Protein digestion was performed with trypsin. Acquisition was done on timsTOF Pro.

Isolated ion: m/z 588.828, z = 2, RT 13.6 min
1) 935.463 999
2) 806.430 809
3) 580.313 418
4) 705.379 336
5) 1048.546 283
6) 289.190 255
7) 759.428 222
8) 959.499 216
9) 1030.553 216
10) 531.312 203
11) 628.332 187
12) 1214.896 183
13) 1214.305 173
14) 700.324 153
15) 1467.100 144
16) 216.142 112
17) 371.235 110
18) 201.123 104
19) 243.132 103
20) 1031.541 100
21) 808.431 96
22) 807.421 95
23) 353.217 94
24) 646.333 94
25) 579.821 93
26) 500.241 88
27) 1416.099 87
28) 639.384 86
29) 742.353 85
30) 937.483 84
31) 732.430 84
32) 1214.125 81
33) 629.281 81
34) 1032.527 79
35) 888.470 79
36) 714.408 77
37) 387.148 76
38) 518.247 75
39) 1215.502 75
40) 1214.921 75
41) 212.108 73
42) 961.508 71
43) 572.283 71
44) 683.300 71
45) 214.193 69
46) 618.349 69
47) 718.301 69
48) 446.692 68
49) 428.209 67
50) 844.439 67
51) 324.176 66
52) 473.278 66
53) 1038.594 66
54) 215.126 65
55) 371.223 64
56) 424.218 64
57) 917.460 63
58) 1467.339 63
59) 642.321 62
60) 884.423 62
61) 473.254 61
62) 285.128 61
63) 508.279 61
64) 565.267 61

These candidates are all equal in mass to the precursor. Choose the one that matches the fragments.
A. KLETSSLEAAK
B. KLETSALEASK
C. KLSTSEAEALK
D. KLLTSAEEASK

Option: A; peptide: KLETSSLEAAK. b and y ions matched to peaks: 13 for A, 7 for B, 6 for C and 3 for D.

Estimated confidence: 0.99
What each peak is:
* 289.190 = y(3)
* 531.312 = y(5)
* 618.349 = y(6)
* 705.379 = y(7)
* 806.430 = y(8)
* 935.463 = y(9)
* 1048.546 = y(10)
* 371.223 = b(3)
* 646.333 = b(6)
* 759.428 = b(7)
* 888.470 = b(8)
* 959.499 = b(9)
* 1030.553 = b(10)
* 201.123 = y(2)-NH3
* 917.460 = y(9)-H2O
* 1031.541 = y(10)-NH3
* 353.217 = b(3)-H2O
* 628.332 = b(6)-H2O
* 214.193 = a(2)
* 579.821 = precursor-H2O++
* 580.313 = precursor-NH3++